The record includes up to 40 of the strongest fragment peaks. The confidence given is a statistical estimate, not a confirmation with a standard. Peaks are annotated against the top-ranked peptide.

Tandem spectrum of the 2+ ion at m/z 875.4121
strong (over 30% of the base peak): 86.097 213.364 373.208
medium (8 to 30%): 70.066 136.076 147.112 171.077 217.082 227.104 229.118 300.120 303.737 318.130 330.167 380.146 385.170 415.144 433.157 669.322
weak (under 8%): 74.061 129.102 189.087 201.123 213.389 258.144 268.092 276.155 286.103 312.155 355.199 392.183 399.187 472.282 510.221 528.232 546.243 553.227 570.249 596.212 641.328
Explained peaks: 147.11 y1, 276.16 y2, 373.21 y3, 472.28 y4, 229.12 b2, 330.17 b3, 546.24 b5, 129.10 y1-H2O, 258.14 y2-H2O, 355.20 y3-H2O, 312.16 b3-H2O, 399.19 b4-H2O, 528.23 b5-H2O, 201.12 a2, 171.08 internal-TS-H2O, 189.09 internal-TS, 217.08 internal-DT, 227.10 internal-PE, 300.12 internal-TSE-H2O, 318.13 internal-TSE, 380.15 internal-SEY, 385.17 internal-PTGE, 433.16 internal-DTSE, 570.25 internal-PTGENA, 70.07 immonium P, 74.06 immonium T, 86.10 immonium L/I, 136.08 immonium Y
Putative IDs:
1) IDTSEYPTGENAVPEK - probable
Modified residues: none; Molecular formula: C75H116N18O30; Calculated monoisotopic mass: 1748.8105 Da; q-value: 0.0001; Source protein: Small membrane protein (FTRO_0020100, A0A3F3GZ73); Residues: 22-37; Measured neutral mass: 1748.810 Da

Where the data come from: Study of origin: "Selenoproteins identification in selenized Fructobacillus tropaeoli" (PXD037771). In terms of species, the sample is from Fructobacillus tropaeoli. The study examines how the lactic acid bacterium Fructobacillus tropaeoli CRL 2034 makes selenoproteins. Cells were grown with 0 or 5 ppm selenium, and their cell-free extracts were separated by size-exclusion chromatography with selenium detection by ICP-MS. The main selenium peak was then digested and analysed by shotgun proteomics. Experimental condition: strain: CRL 2034; material: cell-free extract; medium: MRSf; time: 24 h growth; extract: size-exclusion chromatography selenium peak fraction, trypsin digest. The digest was prepared with trypsin. Precursors were fragmented using HCD; instrument: Q Exactive HF.